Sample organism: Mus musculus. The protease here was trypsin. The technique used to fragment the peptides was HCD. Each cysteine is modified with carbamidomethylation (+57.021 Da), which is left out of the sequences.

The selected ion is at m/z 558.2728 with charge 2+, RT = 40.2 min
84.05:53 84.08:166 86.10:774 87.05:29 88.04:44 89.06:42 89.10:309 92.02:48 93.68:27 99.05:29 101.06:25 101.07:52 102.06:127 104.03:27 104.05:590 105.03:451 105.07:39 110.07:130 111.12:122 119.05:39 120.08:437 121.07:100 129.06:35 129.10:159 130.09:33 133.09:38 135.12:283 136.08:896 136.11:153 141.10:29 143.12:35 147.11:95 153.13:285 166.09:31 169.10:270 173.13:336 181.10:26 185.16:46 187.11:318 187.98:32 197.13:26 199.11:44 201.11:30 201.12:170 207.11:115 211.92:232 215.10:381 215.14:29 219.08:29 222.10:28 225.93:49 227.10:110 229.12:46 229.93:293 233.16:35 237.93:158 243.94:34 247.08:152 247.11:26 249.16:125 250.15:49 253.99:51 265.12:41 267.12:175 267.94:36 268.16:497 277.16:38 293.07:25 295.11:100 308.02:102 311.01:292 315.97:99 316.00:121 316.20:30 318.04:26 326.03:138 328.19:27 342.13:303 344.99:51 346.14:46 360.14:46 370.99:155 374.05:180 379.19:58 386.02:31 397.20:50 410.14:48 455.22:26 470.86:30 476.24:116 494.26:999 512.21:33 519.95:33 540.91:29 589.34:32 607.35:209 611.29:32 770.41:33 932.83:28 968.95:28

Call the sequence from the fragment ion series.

Neutral mass 1114.531 Da (precursor m/z 558.2728, 2+).

Beginning at water plus a proton (19.018), read the y ions from the C-terminus:
y1 153.13: +134.11 = K(+6.02)
y2 268.16: +115.03 = D
y3 397.20: +129.04 = E
y4 494.26: +97.06 = P
y5 607.35: +113.09 = L/I
y6 770.41: +163.06 = Y
Step from the final y ion to the whole peptide (MH+): 345.13 = residues left unassigned

b ladder as read from the N-terminus, with a proton (1.007) as the base:
b2 215.10: +214.09 = maybe D + V; order not shown
b3 346.14: +131.04 = M

Combined: <214.09>MYLPEDK[Label:13C(6)]. These steps give only the mass of each gap. Any L could be I.

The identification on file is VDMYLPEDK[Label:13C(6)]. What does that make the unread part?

VD accounts for the 214.09 gap (calc. 214.095).
The whole peptide comes to 1114.531 Da, against 1114.531 measured.

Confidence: confident
Peak labels: {"immonium E-H2O": 84.05, "immonium L/I": 86.10, "immonium D": 88.04, "immonium E": 102.06, "immonium M": 104.05, "y1-H2O": 135.12, "immonium Y": 136.08, "y1-NH3": 136.11, "y1": 153.13, "a2": 187.11, "int PE-CO": 199.11, "b2": 215.10, "int DM-CO": 219.08, "int PE": 227.10, "int DM": 247.08, "int YL-CO": 249.16, "y2-H2O": 250.15, "int MY-CO": 267.12, "y2": 268.16, "int YL": 277.16, "int MY": 295.11, "int PED": 342.13, "b3": 346.14, "y3-H2O": 379.19, "y3": 397.20, "int DMY": 410.14, "y4-H2O": 476.24, "y4": 494.26, "y5": 607.35, "y6": 770.41}